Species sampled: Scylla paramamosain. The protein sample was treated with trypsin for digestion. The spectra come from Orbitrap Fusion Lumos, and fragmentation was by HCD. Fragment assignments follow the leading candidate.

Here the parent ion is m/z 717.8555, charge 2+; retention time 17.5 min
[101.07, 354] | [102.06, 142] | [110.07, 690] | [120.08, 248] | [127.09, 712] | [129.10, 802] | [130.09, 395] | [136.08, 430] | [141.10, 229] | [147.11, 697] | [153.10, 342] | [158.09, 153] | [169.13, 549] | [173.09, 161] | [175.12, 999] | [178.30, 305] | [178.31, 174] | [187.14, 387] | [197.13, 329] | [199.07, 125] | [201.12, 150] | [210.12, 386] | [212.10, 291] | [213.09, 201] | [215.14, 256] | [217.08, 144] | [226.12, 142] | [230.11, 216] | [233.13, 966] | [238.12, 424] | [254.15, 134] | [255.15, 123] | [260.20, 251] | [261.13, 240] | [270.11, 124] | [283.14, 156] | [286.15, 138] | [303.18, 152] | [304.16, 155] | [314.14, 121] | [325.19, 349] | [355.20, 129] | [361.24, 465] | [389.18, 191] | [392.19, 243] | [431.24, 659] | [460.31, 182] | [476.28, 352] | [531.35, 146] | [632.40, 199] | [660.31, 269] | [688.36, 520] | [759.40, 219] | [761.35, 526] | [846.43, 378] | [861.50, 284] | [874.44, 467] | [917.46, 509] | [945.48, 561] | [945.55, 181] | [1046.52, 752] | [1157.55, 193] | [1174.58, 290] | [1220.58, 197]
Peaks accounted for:
y1 +R: 175.12
y2 +Q: 303.18
y3 +Q: 431.24
y5 +ND: 660.31
y6 +T: 761.35
y7 +L: 874.44
y8 +A: 945.48
y9 +T: 1046.52
y10 +Q: 1174.58
b2 +M(ox)L: 261.13
b3 +Q: 389.18
y1-NH3: 158.09
y2-NH3: 286.15
y10-NH3: 1157.55
b2-CH4SO: 197.13
b3-CH4SO: 325.19
a2: 233.13
immonium Q: 101.07
Top candidate: M(ox)LQTALTNDQQR 99%
PTMs: oxidation on M1; Formula: C57H99N19O22S; Monoisotopic mass: 1433.6933 Da; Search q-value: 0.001; Protein: Ras-related protein Rab-21 (O3P69_004005, A0AAW0UIL6); Position in protein: 174-185; Observed mass: 1433.696 Da; Order not shown by the fragments: M1-L2, N8-D9